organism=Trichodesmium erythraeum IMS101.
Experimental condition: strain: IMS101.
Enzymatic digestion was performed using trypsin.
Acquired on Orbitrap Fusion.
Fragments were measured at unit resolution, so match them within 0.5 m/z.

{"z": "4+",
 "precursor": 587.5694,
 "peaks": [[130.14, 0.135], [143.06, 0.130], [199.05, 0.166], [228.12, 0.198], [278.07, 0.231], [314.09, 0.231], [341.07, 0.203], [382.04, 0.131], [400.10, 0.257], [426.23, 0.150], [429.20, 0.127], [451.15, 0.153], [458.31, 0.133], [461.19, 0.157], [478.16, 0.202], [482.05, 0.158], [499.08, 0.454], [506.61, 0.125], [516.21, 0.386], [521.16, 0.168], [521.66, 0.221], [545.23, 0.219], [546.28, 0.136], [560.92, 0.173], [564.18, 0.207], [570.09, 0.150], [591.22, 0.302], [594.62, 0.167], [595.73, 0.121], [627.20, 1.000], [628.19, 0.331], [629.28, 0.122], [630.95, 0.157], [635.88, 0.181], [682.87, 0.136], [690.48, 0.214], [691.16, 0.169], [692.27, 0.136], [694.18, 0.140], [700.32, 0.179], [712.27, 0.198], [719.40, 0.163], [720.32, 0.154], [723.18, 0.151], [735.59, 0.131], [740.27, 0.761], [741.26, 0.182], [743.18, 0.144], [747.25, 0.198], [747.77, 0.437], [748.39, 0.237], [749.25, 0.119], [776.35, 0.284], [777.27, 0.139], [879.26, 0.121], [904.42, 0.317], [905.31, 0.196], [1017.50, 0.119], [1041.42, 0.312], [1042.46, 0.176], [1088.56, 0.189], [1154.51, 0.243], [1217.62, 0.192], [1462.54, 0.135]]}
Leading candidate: HFDVQLLGGIILHQGQIAEMK
Certainty: 99%
Mods: none
Matched intensity: 53%
Bonds covered: 12 of 20
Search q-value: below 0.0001
Protein match: Protein translocase subunit SecA (secA, Q10VW7)
Location: 86-106
Residues the ladder does not order: H1-F2, V4-Q5, G8-I11, G15-Q16, A18-E19, M20-K21
Peak labels:
143.06  b2²⁺
278.07  y2
314.09  b5²⁺
382.04  b3-H2O
400.10  b3
461.19  y12³⁺ or y4-NH3
478.16  y4
499.08  b4 or y14³⁺
521.16  y9²⁺
591.22  y5
627.20  b5
628.19  b5 iso1
712.27  a6
719.40  y13²⁺ or y6
723.18  b6-NH3
740.27  b6
741.26  b6 iso1
747.77  y14²⁺
776.35  y7
777.27  y7 iso1
879.26  b16²⁺
904.42  y8
905.31  y8 iso1
1041.42  y9
1042.46  y9 iso1
1154.51  y10